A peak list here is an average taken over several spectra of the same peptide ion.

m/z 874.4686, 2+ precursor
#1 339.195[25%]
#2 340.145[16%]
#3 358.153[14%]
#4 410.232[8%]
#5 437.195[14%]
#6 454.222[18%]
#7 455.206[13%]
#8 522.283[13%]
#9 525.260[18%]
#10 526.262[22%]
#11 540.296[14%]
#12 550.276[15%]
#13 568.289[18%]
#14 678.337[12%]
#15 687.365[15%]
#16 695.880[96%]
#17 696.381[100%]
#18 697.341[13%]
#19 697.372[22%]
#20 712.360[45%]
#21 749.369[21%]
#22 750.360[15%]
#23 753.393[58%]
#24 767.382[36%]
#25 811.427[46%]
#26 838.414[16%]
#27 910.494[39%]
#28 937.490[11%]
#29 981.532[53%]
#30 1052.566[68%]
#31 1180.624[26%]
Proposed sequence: EIDPLQAAVVSVTFMK [99%]
Modified residues: none
Elemental formula: C79H130N18O24S
Theoretical neutral mass: 1746.9226 Da
Bonds covered: 10 of 15
Order not shown by the fragments: E1-I2, S11-V12, T13-K16
Fragment annotation: y4+ (526.262); y6+ (712.360); y7+ (811.427); y8+ (910.494); y9+ (981.532); y10+ (1052.566); y11+ (1180.624); y13++ (695.880); y14++ (753.393); b3+ (358.153); b4+ (455.206); b5+ (568.289); b7+ (767.382); b8+ (838.414); b9+ (937.490); y13-NH3++ (687.365); b3-H2O+ (340.145); b4-H2O+ (437.195); b5-H2O+ (550.276); b6-H2O+ (678.337); b7-H2O+ (749.369); b7-NH3+ (750.360); a5+ (540.296); internal PLQ (339.195); internal PLQA (410.232); internal DPLQ (454.222); y13++ isotope (696.381)

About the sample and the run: Species: Zea mays. Fragmentation | CID.